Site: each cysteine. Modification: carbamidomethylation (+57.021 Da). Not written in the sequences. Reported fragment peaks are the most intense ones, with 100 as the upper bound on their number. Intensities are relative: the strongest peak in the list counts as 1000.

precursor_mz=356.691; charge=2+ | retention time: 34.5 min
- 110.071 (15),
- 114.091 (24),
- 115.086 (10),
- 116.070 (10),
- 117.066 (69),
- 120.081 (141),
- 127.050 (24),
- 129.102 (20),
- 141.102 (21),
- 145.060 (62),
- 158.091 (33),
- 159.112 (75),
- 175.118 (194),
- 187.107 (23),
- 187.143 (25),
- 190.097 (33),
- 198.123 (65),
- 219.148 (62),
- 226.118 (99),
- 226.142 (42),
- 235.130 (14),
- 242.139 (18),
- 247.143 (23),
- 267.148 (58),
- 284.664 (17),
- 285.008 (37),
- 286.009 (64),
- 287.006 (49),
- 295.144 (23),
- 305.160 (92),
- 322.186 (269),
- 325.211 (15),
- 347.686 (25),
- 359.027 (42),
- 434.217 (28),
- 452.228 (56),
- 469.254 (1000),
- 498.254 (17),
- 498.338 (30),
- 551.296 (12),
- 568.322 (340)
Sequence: GSVFFR
Confidence in the match: 95%
Competing matches: none found
Matched intensity: 82%
Protein match: Protein XRP2 (RP2, O75695)
Precursor neutral mass: 711.367 Da
Peaks accounted for: 117.066 is a2; 120.081 is imm(F); 127.050 is b2-H2O; 145.060 is b2; 158.091 is y1-NH3; 159.112 is SV-CO internal; 175.118 is y1; 187.107 is SV internal; 219.148 is VF-CO internal; 226.118 is b3-H2O; 247.143 is VF internal; 267.148 is FF-CO internal; 284.664 is y4^2; 295.144 is FF internal; 305.160 is y2-NH3; 322.186 is y2; 347.686 is precursor-H2O^2; 452.228 is y3-NH3; 469.254 is y3; 551.296 is y4-NH3; 568.322 is y4

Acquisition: The biological material was derived from Homo sapiens. Protease for the digest: trypsin. The technique used to fragment the peptides was HCD.